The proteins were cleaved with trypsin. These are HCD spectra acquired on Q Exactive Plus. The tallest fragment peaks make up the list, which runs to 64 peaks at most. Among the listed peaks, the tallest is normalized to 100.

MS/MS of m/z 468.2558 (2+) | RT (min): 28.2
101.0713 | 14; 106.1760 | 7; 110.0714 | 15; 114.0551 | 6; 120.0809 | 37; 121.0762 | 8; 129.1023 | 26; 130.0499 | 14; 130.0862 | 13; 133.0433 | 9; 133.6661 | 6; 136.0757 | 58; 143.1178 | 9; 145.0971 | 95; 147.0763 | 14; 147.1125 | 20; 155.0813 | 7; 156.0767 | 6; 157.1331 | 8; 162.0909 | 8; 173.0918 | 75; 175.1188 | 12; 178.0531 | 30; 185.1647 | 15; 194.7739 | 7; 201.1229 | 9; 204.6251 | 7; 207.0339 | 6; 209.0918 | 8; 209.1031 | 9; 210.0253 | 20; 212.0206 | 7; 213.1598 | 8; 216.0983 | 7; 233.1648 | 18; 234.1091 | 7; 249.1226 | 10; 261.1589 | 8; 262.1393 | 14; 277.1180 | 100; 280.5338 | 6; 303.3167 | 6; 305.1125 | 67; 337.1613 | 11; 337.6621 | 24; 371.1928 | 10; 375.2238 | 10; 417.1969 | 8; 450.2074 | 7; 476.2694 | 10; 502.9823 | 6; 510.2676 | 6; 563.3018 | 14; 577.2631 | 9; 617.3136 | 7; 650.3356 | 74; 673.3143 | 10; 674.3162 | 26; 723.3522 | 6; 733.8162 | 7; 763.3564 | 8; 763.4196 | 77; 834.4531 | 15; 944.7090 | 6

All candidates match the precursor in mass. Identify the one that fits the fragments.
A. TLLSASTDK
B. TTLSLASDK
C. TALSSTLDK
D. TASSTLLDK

(C)

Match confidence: 99%
Fragment annotation: 147.1125 y1, 262.1393 y2, 375.2238 y3, 476.2694 y4, 563.3018 y5, 650.3356 y6, 763.4196 y7, 834.4531 y8, 173.0918 b2, 129.1023 y1-H2O, 130.0862 y1-NH3, 155.0813 b2-H2O, 145.0971 a2, 417.1969 int STLD